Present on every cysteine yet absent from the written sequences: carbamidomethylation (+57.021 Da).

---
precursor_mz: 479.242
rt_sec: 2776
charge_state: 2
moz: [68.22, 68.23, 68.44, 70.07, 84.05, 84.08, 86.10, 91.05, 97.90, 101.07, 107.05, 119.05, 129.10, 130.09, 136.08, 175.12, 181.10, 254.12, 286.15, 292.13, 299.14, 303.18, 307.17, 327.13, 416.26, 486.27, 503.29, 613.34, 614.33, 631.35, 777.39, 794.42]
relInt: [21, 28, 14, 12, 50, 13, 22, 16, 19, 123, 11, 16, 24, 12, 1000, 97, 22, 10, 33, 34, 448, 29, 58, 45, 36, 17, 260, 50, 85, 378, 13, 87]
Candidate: YYQSLQR [0.99]
Mods: none; Elemental formula: C43H64N12O13; Share of listed intensity explained: 93%; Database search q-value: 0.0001; Observed mass: 956.469 Da; Residues whose order the peaks leave open: none
Explained peaks: y1 = 175.12, y2 = 303.18, y3 = 416.26, y4 = 503.29, y5 = 631.35, y6 = 794.42, b2 = 327.13, y2-NH3 = 286.15, y4-NH3 = 486.27, y5-H2O = 613.34, y5-NH3 = 614.33, y5-H2O 2+ = 307.17, y6-NH3 = 777.39, a2 = 299.14, internal-YQ = 292.13, imm Q-NH3 = 84.05, imm L/I = 86.10, imm Q = 101.07, imm Y = 136.08

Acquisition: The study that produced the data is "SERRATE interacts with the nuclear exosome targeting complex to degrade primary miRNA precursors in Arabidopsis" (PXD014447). organism=Arabidopsis thaliana. Flowers ground in liquid nitrogen, lysed, anti-GFP or anti-FLAG magnetic microbead IP (μMACS), elution, trypsin digestion; nanoLC-MS/MS on EASY-nanoLC-1000 with Q Exactive Plus; Mascot/Proline, spectral counting. Protease for the digest: trypsin.